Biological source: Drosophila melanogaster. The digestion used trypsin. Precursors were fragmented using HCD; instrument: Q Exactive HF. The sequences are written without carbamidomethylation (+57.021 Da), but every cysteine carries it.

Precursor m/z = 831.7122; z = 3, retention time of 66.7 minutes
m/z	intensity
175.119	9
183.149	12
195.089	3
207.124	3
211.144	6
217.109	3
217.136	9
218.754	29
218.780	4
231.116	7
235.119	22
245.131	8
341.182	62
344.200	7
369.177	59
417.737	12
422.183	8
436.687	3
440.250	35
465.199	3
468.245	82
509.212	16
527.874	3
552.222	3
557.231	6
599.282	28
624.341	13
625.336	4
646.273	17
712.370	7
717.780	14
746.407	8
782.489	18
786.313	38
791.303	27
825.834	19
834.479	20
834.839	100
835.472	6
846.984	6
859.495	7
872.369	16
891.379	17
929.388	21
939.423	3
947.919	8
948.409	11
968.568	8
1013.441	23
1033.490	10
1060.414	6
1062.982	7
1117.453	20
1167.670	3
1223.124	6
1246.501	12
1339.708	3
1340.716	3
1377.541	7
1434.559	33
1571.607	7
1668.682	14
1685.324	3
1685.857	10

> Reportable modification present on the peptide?
Yes, cyclisation to pyroglutamate on the N-terminus.

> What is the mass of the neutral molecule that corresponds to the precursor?
Result 2492.115 Da; calc: (m/z − 1.00728) × 3.

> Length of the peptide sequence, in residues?
Its length is 23 residues.

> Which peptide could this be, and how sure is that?
(-17.03)-QSGLVMLLPHGMEGMGPEHSSCR
ID confidence: 0.99
Alternatives: none

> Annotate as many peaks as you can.
y15++ (834.839); b5+ (468.245); a4+ (341.182); b4+ (369.177); y14++ (786.313); a5+ (440.250); y13+ (1434.559); b6+ (599.282); y18++ (1013.441); int PH (235.119); y8+ (929.388); y10+ (1117.453); y15-H2O++ (825.834); y5+ (646.273); y16++ (891.379); y7+ (872.369); y4+ (509.212); y13++ (717.780); y15+ (1668.682); y11+ (1246.501); int LP-CO (183.149); int ML-CO (217.136); y1+ (175.119); int ML (245.131); y17++ (947.919); y3+ (422.183); b7+ (712.370); int LVM (344.200); y19++ (1062.982); int VM (231.116); y14+ (1571.607); y12+ (1377.541); int LP (211.144); int PH-CO (207.124); y8++ (465.199); int PHGME (552.222); y7++ (436.687); int HG (195.089)

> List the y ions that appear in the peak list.
y1, y3, y4, y5, y7, y8, y10, y11, y12, y13, y14, y15, y16, y17, y18 and y19.

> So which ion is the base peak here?
The identity of the m/z 834.839 peak is y15++: the last 15 residues (PHGMEGMGPEHSSCR), charge 2+.

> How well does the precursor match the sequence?
+3.2 ppm, based on a calculated m/z of 831.7096.

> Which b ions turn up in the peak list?
b4, b5, b6 and b7.